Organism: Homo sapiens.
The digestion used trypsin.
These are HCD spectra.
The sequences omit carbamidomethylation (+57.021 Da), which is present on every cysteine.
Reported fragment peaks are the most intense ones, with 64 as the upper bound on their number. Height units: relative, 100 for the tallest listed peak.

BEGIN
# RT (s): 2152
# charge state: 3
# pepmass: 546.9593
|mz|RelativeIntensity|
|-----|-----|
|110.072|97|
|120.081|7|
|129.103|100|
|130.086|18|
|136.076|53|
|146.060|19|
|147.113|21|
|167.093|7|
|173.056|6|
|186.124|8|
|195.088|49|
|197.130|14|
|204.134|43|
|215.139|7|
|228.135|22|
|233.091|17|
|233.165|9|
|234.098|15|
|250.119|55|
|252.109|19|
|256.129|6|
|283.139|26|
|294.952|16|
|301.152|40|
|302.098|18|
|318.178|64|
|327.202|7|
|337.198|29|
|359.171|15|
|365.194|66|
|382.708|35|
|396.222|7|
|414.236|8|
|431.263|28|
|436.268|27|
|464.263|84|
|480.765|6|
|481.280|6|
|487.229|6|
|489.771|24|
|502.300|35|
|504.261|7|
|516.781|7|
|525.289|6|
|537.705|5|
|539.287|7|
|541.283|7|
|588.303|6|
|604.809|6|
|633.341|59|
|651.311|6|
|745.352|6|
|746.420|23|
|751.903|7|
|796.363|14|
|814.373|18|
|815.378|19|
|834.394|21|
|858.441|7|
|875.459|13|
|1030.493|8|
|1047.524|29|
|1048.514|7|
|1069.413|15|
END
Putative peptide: HGGIVKGDEIMAINGK 99%
Modifications: none; Elemental formula: C70H119N21O22S; Calculated monoisotopic mass: 1637.8559 Da; Share of listed intensity explained: 70%; Source protein: Harmonin (USH1C, Q9Y6N9); Residues: 493-508; Order taken from the database: H1-G2, G7-D8
What each peak is:
m/z 110.072: imm(H)
m/z 129.103: y1-H2O
m/z 130.086: y1-NH3
m/z 147.113: y1
m/z 167.093: a2
m/z 173.056: internal GD
m/z 186.124: y2-H2O
m/z 195.088: b2
m/z 204.134: y2
m/z 228.135: internal IN
m/z 234.098: b3-H2O
m/z 252.109: b3
m/z 301.152: y3-NH3
m/z 302.098: internal GDE
m/z 318.178: y3
m/z 327.202: internal GGIV
m/z 337.198: a4
m/z 365.194: b4
m/z 382.708: b8^2
m/z 414.236: y4-NH3
m/z 431.263: y4
m/z 436.268: a5
m/z 464.263: b5
m/z 502.300: y5
m/z 541.283: precursor-NH3^3
m/z 588.303: y11^2
m/z 604.809: b12^2
m/z 633.341: y6
m/z 746.420: y7
m/z 858.441: y8-NH3
m/z 875.459: y8
m/z 1030.493: y10-NH3
m/z 1047.524: y10